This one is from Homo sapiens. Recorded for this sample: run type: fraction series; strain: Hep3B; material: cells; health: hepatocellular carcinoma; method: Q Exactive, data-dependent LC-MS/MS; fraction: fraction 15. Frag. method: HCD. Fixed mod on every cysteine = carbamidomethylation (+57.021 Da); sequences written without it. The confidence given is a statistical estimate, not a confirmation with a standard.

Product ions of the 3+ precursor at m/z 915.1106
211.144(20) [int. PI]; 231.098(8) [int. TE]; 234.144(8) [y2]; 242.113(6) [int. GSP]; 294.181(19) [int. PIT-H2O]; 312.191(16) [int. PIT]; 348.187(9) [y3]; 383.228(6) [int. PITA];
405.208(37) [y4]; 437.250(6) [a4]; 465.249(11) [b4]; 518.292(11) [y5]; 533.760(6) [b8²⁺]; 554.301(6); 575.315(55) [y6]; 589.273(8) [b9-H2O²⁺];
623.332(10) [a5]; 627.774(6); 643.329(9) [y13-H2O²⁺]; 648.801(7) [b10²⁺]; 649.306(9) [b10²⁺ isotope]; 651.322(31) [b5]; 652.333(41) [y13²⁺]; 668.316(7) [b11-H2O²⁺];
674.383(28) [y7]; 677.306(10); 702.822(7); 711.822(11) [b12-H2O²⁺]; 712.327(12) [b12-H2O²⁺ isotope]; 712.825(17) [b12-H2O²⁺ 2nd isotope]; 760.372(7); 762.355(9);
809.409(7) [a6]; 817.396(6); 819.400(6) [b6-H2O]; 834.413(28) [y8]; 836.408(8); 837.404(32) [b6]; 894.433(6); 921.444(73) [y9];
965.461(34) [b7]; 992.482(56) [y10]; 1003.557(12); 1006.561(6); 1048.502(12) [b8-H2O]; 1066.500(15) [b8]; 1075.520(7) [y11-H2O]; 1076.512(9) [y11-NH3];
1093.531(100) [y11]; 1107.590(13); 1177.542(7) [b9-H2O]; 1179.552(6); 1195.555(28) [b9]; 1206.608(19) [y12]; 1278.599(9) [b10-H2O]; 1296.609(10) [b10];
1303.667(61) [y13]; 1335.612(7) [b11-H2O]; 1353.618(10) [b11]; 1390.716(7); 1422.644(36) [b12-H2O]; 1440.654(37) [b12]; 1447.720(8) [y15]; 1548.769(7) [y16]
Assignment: VLDHWWQTETGSPITASCVGLGNSK
Certainty: confident, 99%
Share of listed intensity explained: 90%
Cleavages seen: 20 of 24
Protein match: Acyl-CoA synthetase short-chain family member 3, mitochondrial (ACSS3, Q9H6R3)
Location: 444-468
Order not fixed by the main ion series: V1-H4, S24-K25